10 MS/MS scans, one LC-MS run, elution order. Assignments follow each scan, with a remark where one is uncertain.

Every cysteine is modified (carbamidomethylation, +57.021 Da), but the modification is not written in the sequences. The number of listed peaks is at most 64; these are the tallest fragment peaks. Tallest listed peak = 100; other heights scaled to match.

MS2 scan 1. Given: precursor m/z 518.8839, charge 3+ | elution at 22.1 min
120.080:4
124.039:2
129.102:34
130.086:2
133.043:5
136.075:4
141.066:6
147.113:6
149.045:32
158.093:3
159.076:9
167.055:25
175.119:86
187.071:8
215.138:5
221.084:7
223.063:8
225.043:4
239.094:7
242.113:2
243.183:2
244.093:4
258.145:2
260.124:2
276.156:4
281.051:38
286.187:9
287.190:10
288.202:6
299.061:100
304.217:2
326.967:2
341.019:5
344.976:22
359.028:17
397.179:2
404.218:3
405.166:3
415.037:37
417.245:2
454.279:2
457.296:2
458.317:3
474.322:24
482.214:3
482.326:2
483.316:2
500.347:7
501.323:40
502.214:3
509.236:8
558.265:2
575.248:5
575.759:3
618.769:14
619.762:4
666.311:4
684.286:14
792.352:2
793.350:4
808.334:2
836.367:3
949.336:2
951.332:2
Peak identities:
y1: 175.12
y2: 288.20
y3: 417.25
y7 2+: 482.21
y9 2+: 575.25
y10 2+: 618.77
y11 2+: 684.29
b2: 187.07
y1-NH3: 158.09
a2: 159.08
immonium C(cam): 133.04
Candidate peptides:
  GEMSADRCDDEIR as its M+1 isotope, 0.99
Intensity explained: 22%

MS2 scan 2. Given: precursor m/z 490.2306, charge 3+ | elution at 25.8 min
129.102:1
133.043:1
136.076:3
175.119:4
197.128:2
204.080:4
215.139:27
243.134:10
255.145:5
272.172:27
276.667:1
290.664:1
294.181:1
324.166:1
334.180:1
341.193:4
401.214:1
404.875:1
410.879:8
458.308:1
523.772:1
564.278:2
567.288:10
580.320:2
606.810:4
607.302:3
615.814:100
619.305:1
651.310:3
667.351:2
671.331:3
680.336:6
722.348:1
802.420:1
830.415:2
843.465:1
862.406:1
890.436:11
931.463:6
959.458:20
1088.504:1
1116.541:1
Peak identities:
y1: 175.12
y4: 458.31
y8: 843.47
y11 2+: 619.31
a1: 133.04
a2: 204.08
Candidate peptides:
  CAPCHNN(deam)GVAVLR, 0.45
  CAPCHN(deam)NGVAVLR, 0.10
The fragments leave the site open.

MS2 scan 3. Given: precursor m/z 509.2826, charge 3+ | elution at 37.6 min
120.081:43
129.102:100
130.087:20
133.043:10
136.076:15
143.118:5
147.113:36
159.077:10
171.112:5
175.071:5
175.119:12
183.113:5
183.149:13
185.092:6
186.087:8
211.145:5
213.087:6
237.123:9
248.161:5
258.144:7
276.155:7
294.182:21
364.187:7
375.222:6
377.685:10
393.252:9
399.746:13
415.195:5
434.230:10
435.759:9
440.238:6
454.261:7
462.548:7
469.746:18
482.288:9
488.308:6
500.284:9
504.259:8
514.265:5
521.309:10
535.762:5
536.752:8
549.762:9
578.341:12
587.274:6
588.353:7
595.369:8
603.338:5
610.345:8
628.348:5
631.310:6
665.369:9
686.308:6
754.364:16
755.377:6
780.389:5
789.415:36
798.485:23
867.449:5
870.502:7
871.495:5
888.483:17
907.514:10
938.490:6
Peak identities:
y1: 175.12
y5: 588.35
y7: 798.49
y7 2+: 399.75
b2: 159.08
b10: 938.49
Candidate peptides:
  TGLGQEAAPLVDKAR, 0.35

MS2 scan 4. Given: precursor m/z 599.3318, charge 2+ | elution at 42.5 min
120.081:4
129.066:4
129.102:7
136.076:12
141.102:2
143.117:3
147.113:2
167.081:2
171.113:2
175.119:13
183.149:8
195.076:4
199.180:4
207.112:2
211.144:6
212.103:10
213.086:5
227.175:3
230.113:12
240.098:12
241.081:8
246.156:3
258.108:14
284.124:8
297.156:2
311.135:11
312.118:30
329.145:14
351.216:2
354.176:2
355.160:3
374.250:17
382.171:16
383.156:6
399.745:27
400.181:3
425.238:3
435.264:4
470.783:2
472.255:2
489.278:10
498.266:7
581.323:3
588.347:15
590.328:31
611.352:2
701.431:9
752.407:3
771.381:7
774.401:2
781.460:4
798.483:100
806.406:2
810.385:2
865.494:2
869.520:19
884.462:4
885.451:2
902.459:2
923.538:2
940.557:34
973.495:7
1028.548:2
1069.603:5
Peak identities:
y1: 175.12
y2: 246.16
y3: 374.25
y4: 489.28
y5: 588.35
y6: 701.43
y6 2+: 351.22
y7: 798.48
y7 2+: 399.75
y8: 869.52
y8 2+: 435.26
y9: 940.56
y9 2+: 470.78
y10: 1069.60
b2: 258.11
b3: 329.15
b4: 400.18
y4-NH3: 472.26
y7-NH3: 781.46
y9-NH3: 923.54
b2-H2O: 240.10
b2-NH3: 241.08
b3-H2O: 311.14
b3-NH3: 312.12
b4-H2O: 382.17
b4-NH3: 383.16
b8-H2O: 806.41
a2: 230.11
prec-H2O 2+: 590.33
PL-CO internal: 183.15
PL internal: 211.14
PLVD internal: 425.24
Candidate peptides:
  QEAAPLVDKAR, 0.99
Intensity explained: 78%

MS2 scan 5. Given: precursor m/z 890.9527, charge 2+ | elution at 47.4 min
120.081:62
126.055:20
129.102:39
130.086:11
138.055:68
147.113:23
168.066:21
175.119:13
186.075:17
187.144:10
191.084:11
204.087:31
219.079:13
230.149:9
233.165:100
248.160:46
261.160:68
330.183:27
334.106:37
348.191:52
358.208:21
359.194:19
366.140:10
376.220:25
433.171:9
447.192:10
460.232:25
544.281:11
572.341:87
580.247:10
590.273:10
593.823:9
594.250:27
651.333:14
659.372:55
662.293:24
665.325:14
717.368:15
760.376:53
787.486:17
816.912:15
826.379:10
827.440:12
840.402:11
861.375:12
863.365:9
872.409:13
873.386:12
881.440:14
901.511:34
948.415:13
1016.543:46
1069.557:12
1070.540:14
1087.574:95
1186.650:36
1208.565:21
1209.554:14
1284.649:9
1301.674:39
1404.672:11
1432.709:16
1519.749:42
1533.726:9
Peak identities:
y1: 147.11
y2: 248.16
y3: 376.22
y5: 572.34
y6: 659.37
y8: 901.51
y9: 1016.54
y10: 1087.57
y10 2+: 544.28
y11: 1186.65
y11 2+: 593.82
y12: 1301.67
y12 2+: 651.33
y13: 1432.71
y14: 1519.75
y14 2+: 760.38
y15 2+: 816.91
b2: 261.16
b3: 348.19
b5: 594.25
b11: 1208.57
b13: 1404.67
y1-H2O: 129.10
y1-NH3: 130.09
y2-H2O: 230.15
y3-H2O: 358.21
y3-NH3: 359.19
y10-H2O: 1069.56
y10-NH3: 1070.54
y12-NH3: 1284.65
b3-H2O: 330.18
b8-H2O: 861.38
a2: 233.17
prec-H2O 2+: 881.44
SM-CO internal: 191.08
SM internal: 219.08
SMD internal: 334.11
LSMD internal: 447.19
immonium F: 120.08
Candidate peptides:
  FLSMDVADNKSPVQTK as its M+1 isotope, 0.99
Intensity explained: 75%

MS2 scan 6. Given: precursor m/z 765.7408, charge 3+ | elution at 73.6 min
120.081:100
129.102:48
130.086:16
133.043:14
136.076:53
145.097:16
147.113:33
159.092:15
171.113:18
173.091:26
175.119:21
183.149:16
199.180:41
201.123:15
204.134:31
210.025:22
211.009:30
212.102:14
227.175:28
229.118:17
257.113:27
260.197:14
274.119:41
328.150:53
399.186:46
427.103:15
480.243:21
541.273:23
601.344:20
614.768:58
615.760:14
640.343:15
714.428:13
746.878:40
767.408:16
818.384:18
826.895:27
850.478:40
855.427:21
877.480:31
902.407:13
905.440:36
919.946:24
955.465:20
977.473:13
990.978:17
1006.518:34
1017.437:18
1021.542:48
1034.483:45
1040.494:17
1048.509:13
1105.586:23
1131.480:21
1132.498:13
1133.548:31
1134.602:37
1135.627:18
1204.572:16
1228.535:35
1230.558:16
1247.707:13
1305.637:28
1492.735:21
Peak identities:
y1: 147.11
y2: 204.13
y5: 541.27
y6: 640.34
y8: 850.48
y10: 1021.54
y12: 1247.71
b2: 173.09
b10: 977.47
b11: 1048.51
y1-H2O: 129.10
y1-NH3: 130.09
a2: 145.10
immonium F: 120.08
Candidate peptides:
  ATFGNLSTNAAILGNPLVAEHGK, 0.90
Intensity explained: 26%

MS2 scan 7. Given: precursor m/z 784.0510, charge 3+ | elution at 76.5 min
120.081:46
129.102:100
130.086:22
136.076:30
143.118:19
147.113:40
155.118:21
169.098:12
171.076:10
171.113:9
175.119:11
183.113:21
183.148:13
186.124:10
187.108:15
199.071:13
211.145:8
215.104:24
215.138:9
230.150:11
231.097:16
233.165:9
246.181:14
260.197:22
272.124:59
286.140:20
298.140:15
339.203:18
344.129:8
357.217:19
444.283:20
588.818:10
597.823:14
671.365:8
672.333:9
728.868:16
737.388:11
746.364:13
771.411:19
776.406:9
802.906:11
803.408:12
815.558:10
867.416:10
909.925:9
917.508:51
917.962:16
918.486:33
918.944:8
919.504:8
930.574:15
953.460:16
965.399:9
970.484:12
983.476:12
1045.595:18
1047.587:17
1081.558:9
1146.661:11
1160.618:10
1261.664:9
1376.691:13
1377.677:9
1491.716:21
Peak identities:
y1: 147.11
y2: 260.20
y8: 930.57
y9: 1045.60
y10: 1160.62
y11: 1261.66
y12: 1376.69
y13: 1491.72
y13 2+: 746.36
y14 2+: 802.91
y15 2+: 867.42
y16 2+: 917.96
y17 2+: 983.48
b2: 215.10
b3: 272.12
y1-H2O: 129.10
y1-NH3: 130.09
a2: 187.11
DGL internal: 286.14
y14 2+ 13C: 803.41
Candidate peptides:
  VDGLMTEIDDTDDN(deam)NTKLVLK, 0.55
  VDGLMTEIDDTDDNN(deam)TKLVLK, 0.40
The fragments leave the site open.

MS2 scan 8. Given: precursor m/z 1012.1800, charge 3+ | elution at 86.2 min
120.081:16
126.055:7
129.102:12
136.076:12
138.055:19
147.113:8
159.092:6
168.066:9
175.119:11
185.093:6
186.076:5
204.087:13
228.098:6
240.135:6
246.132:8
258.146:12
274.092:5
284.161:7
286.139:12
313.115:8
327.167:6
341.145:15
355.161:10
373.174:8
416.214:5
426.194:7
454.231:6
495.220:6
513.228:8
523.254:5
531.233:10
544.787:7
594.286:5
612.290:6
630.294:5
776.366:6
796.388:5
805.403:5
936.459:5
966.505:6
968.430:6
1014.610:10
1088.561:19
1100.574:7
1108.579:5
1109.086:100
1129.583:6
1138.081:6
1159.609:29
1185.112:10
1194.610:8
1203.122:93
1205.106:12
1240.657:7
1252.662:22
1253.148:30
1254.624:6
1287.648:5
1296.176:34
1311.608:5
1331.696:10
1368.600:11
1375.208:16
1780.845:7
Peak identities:
y1: 175.12
y7: 776.37
y10: 1088.56
y10 2+: 544.79
y18 2+: 966.51
y21 2+: 1109.09
y22 2+: 1159.61
y23 2+: 1203.12
y24 2+: 1252.66
y25 2+: 1296.18
y26 2+: 1331.70
y27 2+: 1375.21
b3: 286.14
b4: 373.17
b6: 531.23
y21-NH3 2+: 1100.57
y23-NH3 2+: 1194.61
y25-NH3 2+: 1287.65
b4-H2O: 355.16
b5-H2O: 426.19
b6-H2O: 513.23
b7-H2O: 612.29
a3: 258.15
PS internal: 185.09
VPS internal: 284.16
immonium F: 120.08
Candidate peptides:
  DGISASVSTPSTGFLGLQLN(deam)GRVPSQMSAR, 0.90
Intensity explained: 60%

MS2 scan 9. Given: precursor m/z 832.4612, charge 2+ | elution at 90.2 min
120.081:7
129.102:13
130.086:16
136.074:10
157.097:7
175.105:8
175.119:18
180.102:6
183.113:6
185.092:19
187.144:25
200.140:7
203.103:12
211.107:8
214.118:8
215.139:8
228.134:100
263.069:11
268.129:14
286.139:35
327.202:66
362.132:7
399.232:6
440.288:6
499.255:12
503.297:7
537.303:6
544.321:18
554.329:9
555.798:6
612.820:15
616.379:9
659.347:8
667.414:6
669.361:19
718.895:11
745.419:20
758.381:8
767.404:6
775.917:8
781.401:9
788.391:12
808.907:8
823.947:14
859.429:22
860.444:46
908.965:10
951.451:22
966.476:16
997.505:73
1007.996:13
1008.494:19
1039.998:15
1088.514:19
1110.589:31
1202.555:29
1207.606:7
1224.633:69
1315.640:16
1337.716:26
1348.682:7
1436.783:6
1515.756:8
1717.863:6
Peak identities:
y1: 175.12
y4: 503.30
y5: 616.38
y6: 745.42
y7: 860.44
y8: 997.51
y8 2+: 499.26
y9: 1110.59
y9 2+: 555.80
y10: 1224.63
y10 2+: 612.82
y11: 1337.72
y11 2+: 669.36
y12: 1436.78
y12 2+: 718.90
y13 2+: 775.92
b2: 228.13
b3: 327.20
b4: 440.29
b5: 554.33
b6: 667.41
y10-NH3: 1207.61
y13-NH3 2+: 767.40
b2-NH3: 211.11
b5-NH3: 537.30
a2: 200.14
prec-NH3 2+: 823.95
TL-CO internal: 187.14
NV internal: 214.12
TL internal: 215.14
Candidate peptides:
  LNVINLHDELNTLR, 0.99
Intensity explained: 60%

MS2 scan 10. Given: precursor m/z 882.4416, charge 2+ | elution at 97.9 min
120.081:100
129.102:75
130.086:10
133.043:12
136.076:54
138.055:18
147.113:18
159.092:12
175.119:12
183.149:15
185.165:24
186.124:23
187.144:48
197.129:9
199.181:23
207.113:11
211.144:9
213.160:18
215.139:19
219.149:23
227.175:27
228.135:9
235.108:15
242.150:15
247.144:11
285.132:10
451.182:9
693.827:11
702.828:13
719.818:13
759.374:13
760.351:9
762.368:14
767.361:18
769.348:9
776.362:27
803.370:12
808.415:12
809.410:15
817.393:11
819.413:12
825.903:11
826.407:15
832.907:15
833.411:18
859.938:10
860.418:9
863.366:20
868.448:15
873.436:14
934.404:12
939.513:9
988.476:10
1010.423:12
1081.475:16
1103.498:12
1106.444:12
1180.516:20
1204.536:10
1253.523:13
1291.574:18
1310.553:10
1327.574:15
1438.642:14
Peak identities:
y1: 147.11
y8: 860.42
y10: 988.48
y11: 1103.50
y12: 1204.54
y13: 1291.57
y14: 1438.64
y14 2+: 719.82
y15 2+: 769.35
y16 2+: 825.90
b2: 227.18
y1-H2O: 129.10
y1-NH3: 130.09
y2-H2O: 186.12
y15-H2O 2+: 760.35
y16-NH3 2+: 817.39
a2: 199.18
prec-H2O 2+: 873.44
FSTD internal: 451.18
immonium F: 120.08
y16 2+ 13C: 826.41
Candidate peptides:
  LLVFSTDAGFHFAGD(-h2o)GK, 0.70

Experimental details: The sample was prepared from Dicentrarchus labrax. Recorded for this sample: material: blood serum. The protease here was trypsin. The peptides were measured on Orbitrap Exploris 480.